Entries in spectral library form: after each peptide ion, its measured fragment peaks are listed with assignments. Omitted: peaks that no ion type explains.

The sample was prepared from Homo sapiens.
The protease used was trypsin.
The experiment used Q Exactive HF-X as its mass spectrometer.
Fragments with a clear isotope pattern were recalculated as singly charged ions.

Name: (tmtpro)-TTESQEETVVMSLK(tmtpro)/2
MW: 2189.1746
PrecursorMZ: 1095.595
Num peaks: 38
305.215 29 whole tag
378.268 7 a1
406.263 35 b1
451.321 100 y1
489.301 4 b2-H2O
507.311 13 b2
564.406 28 y2
608.360 10 a3
618.343 4 b3-H2O
636.354 51 b3
651.438 55 y3
723.385 20 b4
782.479 54 y4
823.451 8 a5
833.437 8 b5-H2O
851.444 30 b5
881.547 43 y5
952.490 7 a6
980.489 37 b6
980.611 15 y6
1081.532 5 a7
1081.665 13 y7
1109.531 46 b7
1182.579 5 a8
1192.566 28 b8-H2O
1210.576 50 b8
1210.701 10 y8
1281.652 7 a9
1291.637 42 b9-H2O
1309.647 49 b9
1339.752 9 y9
1390.700 4 b10-H2O
1408.718 52 b10
1539.761 14 b11
1554.843 7 y11
1608.770 6 b12-H2O
1626.789 8 b12
1721.855 4 b13-H2O
Confidence in the match: almost certain

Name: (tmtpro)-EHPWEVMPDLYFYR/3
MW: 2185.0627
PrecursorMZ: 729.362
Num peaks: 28
110.072 55 immonium H
120.081 32 immonium F
136.076 10 immonium Y
159.092 14 immonium W
175.119 34 y1
213.087 12 internal PD
256.145 23 internal PW-CO
284.140 31 internal PW
286.162 12 b2^2
305.214 15 whole tag
326.171 11 internal PDL
334.689 8 b3^2
413.184 33 internal PWE
434.258 42 b1
512.250 10 internal PWEV
543.322 24 a2
571.317 100 b2
648.315 9 y4
761.399 64 y5
826.454 42 a4
854.451 22 b4
876.428 12 y6
973.478 99 y7
983.492 85 b5
1082.559 25 b6
1104.518 44 y8
1203.588 34 y9
1332.632 34 y10
Confidence in the match: almost certain

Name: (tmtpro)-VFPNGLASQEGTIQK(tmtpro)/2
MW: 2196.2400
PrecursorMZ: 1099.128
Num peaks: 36
212.103 5 internal PN
269.125 6 internal PNG
305.214 43 whole tag
376.288 35 a1
382.209 5 internal PNGL
404.283 100 b1
451.320 54 y1
453.247 3 internal PNGLA
523.357 13 a2
551.352 74 b2
561.368 4 y2-H2O
562.355 8 y2-NH3
579.380 27 y2
692.464 15 y3
762.447 8 b4
793.511 6 y4
819.471 13 b5
850.533 25 y5
904.558 6 a6
932.555 17 b6
979.576 11 y6
1003.590 14 b7
1090.130 3 p-H2O^2
1090.624 12 b8
1107.635 5 y7
1176.647 5 y8-H2O
1194.665 18 y8
1218.673 5 b9
1265.705 14 y9
1347.719 5 b10
1435.806 8 y11
1487.779 5 b12-H2O
1505.792 5 b12
1629.887 4 y13-NH3
1646.905 20 y13
1793.971 10 y14
Confidence in the match: almost certain